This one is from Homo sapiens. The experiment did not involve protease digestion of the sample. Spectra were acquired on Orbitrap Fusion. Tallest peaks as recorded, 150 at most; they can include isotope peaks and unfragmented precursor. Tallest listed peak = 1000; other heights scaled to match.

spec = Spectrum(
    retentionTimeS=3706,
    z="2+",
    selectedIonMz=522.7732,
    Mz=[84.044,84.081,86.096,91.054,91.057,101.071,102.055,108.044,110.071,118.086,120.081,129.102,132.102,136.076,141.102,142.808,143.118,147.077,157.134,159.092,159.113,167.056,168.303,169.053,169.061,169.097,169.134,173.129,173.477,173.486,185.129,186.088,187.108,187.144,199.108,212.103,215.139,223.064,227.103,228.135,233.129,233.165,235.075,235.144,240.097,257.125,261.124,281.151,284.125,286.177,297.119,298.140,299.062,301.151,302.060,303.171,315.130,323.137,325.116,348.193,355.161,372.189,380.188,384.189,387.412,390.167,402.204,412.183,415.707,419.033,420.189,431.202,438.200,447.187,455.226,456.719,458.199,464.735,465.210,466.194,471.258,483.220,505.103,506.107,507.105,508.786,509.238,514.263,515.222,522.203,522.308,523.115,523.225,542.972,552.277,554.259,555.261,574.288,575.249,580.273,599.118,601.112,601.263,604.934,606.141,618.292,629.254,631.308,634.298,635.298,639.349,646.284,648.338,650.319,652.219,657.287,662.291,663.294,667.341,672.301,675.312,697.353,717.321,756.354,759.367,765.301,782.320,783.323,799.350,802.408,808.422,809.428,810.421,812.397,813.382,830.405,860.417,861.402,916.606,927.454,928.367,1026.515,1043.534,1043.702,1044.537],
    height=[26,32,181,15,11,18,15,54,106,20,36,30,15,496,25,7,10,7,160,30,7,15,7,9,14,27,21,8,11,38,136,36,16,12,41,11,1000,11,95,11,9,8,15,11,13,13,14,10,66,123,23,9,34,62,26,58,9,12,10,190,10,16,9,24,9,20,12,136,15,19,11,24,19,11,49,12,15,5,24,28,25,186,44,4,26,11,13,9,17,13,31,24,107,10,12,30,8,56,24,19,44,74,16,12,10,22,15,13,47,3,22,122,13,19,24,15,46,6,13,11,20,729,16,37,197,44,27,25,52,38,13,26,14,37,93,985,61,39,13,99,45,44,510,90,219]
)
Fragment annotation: y1+ at 118.086, y2+ at 215.139, y3+ at 286.177, y5+ at 471.258, y7+ at 697.353, y8+ at 860.417, b2+ at 185.129, b3+ at 348.193, b5+ at 574.288, b6+ at 631.308, b7+ at 759.367, b8+ at 830.405, b9+ at 927.454, b8-H2O+ at 812.397, b8-NH3+ at 813.382, a2+ at 157.134, a8+ at 802.408, precursor-NH3++ at 514.263, precursor+ at 1044.537, internal AP-CO at 141.102, internal AP at 169.097, internal GQ at 186.088, internal PE-CO at 199.108, internal PE at 227.103, internal YP-CO at 233.129, internal GQA at 257.125, internal YP at 261.124, internal PEG at 284.125, internal EGQ-H2O at 297.119, internal EGQ at 315.130, internal YPE at 390.167, internal PEGQ at 412.183, internal YPEG at 447.187, internal PEGQA at 483.220, internal PEGQAP at 580.273, E-H2O immonium at 84.044, L/I immonium at 86.096, Q immonium at 101.071, E immonium at 102.055, Y immonium at 136.076
Ranking:
1. ALYPEGQAPV	almost certain, 99%
Monoisotopic mass: 1043.5288 Da | Matched intensity: 65% | Cleavages seen: 7 of 9 | Source protein: Transgelin-2 (TAGLN2, P37802) | Protein positions: 68-77